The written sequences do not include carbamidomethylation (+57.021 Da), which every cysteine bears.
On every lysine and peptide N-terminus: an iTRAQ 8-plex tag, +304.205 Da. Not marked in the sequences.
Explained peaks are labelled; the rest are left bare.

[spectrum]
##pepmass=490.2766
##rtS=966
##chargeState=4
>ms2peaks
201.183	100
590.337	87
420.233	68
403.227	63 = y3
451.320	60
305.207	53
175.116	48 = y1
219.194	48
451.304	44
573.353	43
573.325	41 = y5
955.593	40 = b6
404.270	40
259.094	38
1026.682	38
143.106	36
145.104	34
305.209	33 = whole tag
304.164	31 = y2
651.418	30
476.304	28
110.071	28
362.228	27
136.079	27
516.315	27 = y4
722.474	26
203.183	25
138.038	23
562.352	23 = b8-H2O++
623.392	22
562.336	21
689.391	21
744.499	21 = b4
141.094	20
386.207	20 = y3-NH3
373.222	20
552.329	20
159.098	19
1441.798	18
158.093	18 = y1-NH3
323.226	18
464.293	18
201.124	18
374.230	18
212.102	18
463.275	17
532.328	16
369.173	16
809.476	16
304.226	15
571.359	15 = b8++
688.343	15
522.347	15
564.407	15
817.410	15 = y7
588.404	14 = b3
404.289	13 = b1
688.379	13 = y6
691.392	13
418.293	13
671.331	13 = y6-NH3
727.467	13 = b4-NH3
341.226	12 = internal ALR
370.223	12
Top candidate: VALRPNVSEN[+0.9840]GLVER (prob. 0.98)
Precursor error: -6.4 ppm
Backbone bonds with an ion: 11 of 14
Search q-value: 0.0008
Measured neutral mass: 1957.077 Da

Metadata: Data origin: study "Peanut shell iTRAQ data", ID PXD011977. Species sampled: Arachis hypogaea. Experimental condition: run type: fraction series; material: shell; extract: high-pH reversed-phase peptide fraction; itraq channels: mixed treatment conditions. Digestion protease: trypsin. Mass spectrometer used: TripleTOF 5600.